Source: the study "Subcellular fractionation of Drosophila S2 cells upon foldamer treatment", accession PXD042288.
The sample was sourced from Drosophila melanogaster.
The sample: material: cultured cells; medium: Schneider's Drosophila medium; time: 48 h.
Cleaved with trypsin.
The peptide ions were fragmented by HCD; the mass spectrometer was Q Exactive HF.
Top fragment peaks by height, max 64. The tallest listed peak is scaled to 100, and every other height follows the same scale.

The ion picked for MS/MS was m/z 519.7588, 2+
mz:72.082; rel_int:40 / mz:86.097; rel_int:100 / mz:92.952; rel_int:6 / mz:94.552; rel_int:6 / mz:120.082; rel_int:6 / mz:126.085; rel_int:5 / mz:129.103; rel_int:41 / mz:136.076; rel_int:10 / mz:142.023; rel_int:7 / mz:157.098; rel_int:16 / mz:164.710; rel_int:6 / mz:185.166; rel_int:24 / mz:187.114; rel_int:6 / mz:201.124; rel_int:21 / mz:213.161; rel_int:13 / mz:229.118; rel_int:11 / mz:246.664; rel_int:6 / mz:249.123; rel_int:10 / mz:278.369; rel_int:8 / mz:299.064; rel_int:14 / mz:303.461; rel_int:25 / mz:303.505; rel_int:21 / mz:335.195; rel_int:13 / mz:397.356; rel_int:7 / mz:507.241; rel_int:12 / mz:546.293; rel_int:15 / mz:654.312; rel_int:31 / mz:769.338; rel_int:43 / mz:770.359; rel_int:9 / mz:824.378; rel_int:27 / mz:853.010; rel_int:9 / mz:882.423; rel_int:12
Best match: GVIDFGDTSK (confident, 99%)
Elemental formula: C45H71N11O17 | Calculated mass: 1037.5029 Da | Precursor error: +0.1 ppm | Intensity explained: 66% | Backbone bonds with an ion: 5 of 9 | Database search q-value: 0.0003 | Organism: Drosophila melanogaster
Fragment matches:
  72.08 imm. V
  86.10 imm. L/I
  120.08 imm. F
  129.10 a2
  157.10 b2
  185.17 int. VI-CO
  201.12 int. ID-CO
  213.16 int. VI
  229.12 int. ID
  335.20 y3
  507.24 y5
  654.31 y6
  769.34 y7
  882.42 y8